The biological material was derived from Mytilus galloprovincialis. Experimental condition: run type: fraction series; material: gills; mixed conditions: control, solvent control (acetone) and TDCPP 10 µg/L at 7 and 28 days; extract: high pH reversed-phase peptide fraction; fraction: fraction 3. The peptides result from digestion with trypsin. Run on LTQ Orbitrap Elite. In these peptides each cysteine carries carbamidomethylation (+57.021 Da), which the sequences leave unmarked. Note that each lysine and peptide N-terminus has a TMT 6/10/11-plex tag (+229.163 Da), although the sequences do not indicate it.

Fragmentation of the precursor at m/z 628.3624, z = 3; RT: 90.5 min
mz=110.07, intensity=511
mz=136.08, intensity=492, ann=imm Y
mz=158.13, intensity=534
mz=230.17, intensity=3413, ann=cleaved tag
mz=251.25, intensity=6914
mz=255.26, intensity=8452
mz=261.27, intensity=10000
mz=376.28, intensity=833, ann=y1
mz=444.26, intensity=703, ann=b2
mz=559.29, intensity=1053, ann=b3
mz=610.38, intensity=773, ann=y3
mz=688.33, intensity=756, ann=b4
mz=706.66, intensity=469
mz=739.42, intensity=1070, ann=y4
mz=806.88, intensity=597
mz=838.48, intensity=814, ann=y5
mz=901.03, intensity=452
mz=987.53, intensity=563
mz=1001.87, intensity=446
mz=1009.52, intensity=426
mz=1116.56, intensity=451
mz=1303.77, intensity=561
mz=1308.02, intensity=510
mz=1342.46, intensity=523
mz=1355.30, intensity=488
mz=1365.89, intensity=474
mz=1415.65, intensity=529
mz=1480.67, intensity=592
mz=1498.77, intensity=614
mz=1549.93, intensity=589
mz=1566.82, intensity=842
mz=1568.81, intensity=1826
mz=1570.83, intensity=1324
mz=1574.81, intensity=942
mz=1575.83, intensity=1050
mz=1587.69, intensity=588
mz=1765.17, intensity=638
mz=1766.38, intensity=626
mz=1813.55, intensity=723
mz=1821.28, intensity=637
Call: VDDEKVEYAK
How sure: 90%
Precursor error: -0.1 ppm | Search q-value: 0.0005 | Protein match: Sarcoplasmic reticulum histidine-rich calcium-binding protein (MGAL_10B062882, A0A8B6BNY1) | Residues: 30-39 | Taxon: Mytilus galloprovincialis | Order not fixed by the main ion series: V1-D2, Y8-A9